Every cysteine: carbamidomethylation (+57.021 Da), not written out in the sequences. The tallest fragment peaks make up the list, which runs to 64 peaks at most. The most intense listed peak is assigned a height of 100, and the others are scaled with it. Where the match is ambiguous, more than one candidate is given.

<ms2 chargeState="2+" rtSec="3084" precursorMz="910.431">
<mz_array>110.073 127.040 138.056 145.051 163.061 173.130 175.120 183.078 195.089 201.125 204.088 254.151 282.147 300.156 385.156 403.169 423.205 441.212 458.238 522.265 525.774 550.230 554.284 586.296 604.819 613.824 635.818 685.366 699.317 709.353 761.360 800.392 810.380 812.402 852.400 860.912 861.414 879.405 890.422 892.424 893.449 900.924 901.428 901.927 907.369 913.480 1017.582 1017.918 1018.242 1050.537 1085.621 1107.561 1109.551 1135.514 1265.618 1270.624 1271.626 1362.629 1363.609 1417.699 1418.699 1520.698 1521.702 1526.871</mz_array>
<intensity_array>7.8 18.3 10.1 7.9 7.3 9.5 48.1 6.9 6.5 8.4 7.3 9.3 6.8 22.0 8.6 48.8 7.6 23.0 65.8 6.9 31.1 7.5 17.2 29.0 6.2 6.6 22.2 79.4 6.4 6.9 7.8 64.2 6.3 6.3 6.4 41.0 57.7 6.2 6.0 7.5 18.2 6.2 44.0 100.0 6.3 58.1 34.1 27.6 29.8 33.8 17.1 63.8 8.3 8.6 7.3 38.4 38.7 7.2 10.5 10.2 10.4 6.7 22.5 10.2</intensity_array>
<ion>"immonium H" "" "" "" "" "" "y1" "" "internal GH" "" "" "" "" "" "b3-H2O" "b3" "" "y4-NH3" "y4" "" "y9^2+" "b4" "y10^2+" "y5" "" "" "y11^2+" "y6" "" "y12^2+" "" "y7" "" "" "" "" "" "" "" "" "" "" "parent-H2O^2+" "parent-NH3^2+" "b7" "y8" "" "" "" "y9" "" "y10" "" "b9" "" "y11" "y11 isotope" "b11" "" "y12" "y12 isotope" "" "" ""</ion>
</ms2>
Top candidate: [Acetyl]-TVCFYGHLDVQPADR
Estimated confidence: 99%
Alternative assignments: none
Modified residues: acetylation on the N-terminus | Formula: C80H118N22O25S | Calculated monoisotopic mass: 1818.8359 Da | Share of listed intensity explained: 64% | Observed mass: 1818.847 Da | Order not shown by the fragments: T1-C3, P12-D14

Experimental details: Sample: Homo sapiens. The spectra were recorded with HCD fragmentation.